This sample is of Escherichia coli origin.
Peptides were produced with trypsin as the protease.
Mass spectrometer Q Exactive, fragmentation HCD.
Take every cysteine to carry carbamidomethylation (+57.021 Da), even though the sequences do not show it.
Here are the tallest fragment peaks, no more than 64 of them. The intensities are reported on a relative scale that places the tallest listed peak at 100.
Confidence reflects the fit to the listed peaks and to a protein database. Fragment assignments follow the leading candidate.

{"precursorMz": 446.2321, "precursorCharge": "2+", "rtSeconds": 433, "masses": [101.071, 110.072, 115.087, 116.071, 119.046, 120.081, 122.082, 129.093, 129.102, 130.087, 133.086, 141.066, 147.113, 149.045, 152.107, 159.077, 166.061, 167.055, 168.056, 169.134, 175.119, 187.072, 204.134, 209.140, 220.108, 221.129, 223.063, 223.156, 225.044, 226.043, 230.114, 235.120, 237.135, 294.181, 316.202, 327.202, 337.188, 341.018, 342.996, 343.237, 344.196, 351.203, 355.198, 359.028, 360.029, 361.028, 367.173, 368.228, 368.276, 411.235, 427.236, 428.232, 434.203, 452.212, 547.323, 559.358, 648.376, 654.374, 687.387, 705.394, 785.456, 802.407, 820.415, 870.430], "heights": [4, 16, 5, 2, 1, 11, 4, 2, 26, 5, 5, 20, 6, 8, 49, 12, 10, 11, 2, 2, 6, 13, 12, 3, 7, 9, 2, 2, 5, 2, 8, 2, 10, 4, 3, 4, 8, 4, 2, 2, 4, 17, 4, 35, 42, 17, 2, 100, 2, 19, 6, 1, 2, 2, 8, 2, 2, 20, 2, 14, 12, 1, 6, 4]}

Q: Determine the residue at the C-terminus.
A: K, that is, lysine.

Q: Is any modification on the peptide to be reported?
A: Yes, modified as follows: crotonylation on K5.

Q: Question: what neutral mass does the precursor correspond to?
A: (m/z − 1.00728) × 2 = 890.450 Da.

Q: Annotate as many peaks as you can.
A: Imm-F 120.081 | y1-H2O 129.102 | y1-NH3 130.087 | y1 147.113 | a2 159.077 | b2 187.072 | y2 204.134 | y6-H2O 2+ 344.196 | y3 351.203 | y4 547.323 | y5 648.376 | y6-H2O 687.387 | y6 705.394 | y7-H2O 802.407 | y7 820.415

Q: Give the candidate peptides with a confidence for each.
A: ADGTK[+68.0262]FGK
Confidence: 99%

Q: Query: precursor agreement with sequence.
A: The theoretical m/z is 446.2322, which gives an error of -0.2 ppm.

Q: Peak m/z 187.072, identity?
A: That peak, m/z 187.072, is b2: the first 2 residues (AD), charge 1+.